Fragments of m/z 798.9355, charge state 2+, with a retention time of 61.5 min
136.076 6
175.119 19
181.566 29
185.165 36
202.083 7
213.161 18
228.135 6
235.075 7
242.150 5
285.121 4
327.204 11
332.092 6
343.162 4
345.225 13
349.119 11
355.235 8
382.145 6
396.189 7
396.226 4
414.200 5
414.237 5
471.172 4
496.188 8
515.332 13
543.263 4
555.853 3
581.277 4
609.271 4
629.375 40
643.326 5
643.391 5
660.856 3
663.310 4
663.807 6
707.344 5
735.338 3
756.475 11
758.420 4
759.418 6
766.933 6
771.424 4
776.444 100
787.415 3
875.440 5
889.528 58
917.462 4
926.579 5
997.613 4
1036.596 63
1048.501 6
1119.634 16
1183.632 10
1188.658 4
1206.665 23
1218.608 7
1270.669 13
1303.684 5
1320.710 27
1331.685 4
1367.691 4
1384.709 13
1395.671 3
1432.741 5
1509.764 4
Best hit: VINSM[Oxidation]FIFNK[Acetyl]K[Acetyl]R [0.90]
Molecular formula: C73H117N19O19S; Theoretical neutral mass: 1595.8494 Da; Error: +4.4 ppm; Backbone bonds with an ion: 10 of 11; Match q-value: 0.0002; Neutral mass: 1595.856 Da; Order not shown by the fragments: V1-I2
Ions assigned: 175.119 = y1 | 345.225 = y2 | 515.332 = y3 | 629.375 = y4 | 776.444 = y5 | 889.528 = y6 | 1036.596 = y7 | 1183.632 = y8 | 1270.669 = y9 | 1384.709 = y10 | 213.161 = b2 | 327.204 = b3 | 414.237 = b4 | 759.418 = y5-17 | 1119.634 = y8-64 | 1206.665 = y9-64 | 1320.710 = y10-64 | 1367.691 = y10-17 | 396.226 = b4-18 | 543.263 = b5-18 | 185.165 = a2 | 766.933 = parent-64(2+) | 202.083 = internal NS | 228.135 = internal IN | 235.075 = internal SM[Oxidation] | 349.119 = internal NSM[Oxidation] | 382.145 = internal SM[Oxidation]F | 496.188 = internal NSM[Oxidation]F

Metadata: Sample source (organism): Saccharomyces cerevisiae. Conditions of this sample: material: cells; medium: medium lacking leucine and uracil. The proteins underwent trypsin digestion. Fragmentation was carried out by HCD, with Orbitrap Eclipse as the instrument.